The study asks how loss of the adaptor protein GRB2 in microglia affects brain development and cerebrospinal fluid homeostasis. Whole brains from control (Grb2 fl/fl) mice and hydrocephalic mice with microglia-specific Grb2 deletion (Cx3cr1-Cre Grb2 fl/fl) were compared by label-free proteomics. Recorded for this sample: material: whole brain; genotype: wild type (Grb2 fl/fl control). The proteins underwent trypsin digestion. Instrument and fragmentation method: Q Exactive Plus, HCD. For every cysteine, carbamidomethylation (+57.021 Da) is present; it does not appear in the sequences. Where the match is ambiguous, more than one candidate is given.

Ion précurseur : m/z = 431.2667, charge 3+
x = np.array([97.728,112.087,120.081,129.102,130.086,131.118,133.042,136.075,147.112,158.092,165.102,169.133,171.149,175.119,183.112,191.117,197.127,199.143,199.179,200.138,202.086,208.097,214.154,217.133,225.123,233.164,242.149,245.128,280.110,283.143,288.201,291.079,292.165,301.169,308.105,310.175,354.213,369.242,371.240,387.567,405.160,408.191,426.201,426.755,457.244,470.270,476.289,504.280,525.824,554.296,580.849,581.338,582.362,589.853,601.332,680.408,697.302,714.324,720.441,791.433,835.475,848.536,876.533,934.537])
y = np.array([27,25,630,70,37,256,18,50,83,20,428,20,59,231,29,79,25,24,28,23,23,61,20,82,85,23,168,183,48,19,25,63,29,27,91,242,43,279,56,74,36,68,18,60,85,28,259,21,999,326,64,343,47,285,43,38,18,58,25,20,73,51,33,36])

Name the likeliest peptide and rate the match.
1. LQVVDRPLPVR (prob. 99%)

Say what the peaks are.
immonium R-NH3	112.09
y1-NH3	158.09
PV-CO internal	169.13
VV-CO internal	171.15
y1	175.12
PV internal	197.13
VV internal	199.14
a2	214.15
b2-NH3	225.12
b2	242.15
y3-NH3	354.21
y6++	369.24
y3	371.24
y7++	426.76
VVDR internal	470.27
y8++	476.29
y9++	525.82
y10-H2O++	580.85
y10-NH3++	581.34
y10++	589.85
b7-NH3	791.43
y7-NH3	835.48
y8-NH3	934.54

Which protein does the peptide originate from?
Fatty acid synthase (Fasn, P19096), residues 374 to 384.

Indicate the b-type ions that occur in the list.
b2.

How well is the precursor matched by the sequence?
Against the calculated m/z of 431.2663, the error is +0.8 ppm.

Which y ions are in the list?
y1, y3, y6, y7, y8, y9 and y10.